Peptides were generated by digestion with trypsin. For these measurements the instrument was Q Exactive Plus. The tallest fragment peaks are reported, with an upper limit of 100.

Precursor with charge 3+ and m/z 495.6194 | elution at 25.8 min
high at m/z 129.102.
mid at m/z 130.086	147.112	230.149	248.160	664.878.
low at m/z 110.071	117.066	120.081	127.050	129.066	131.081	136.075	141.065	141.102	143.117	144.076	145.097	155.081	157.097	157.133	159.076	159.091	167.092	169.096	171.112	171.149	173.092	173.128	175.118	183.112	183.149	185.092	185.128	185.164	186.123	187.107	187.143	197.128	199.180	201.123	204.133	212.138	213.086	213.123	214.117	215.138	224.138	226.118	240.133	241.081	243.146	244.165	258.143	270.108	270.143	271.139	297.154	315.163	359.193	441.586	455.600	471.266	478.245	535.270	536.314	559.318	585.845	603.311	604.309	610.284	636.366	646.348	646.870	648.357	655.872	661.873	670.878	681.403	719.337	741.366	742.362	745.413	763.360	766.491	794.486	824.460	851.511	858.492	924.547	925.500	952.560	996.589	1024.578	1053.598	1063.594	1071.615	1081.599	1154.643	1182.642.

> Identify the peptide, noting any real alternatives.
[+57.0215]-VGTVGRPLIGTETK
Est. probability: 85%
Close rivals: none found

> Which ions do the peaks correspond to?
a1 (129.102), y2 (248.160), y1 (147.112), y13^2 (664.878), y1-NH3 (130.086), y2-H2O (230.149), y13-H2O^2 (655.872), y12^2 (636.366), a2 (186.123), b2 (214.117), y10^2 (536.314), y5 (535.270), int TV-CO (173.128), y11^2 (585.845), int IG-CO (143.117), int GT (159.076), y10-H2O (1053.598), int GT-H2O (141.065), y3-H2O (359.193), y8 (858.492), int GTV-H2O (240.133), y6 (648.357), int TV (201.123), int GTV (258.143), b3-H2O (297.154), int GT-CO (131.081), int TV-H2O (183.112), int IG (171.112), y10 (1071.615), b1 (157.097), y4 (478.245), y9-H2O (996.589), b3 (315.163)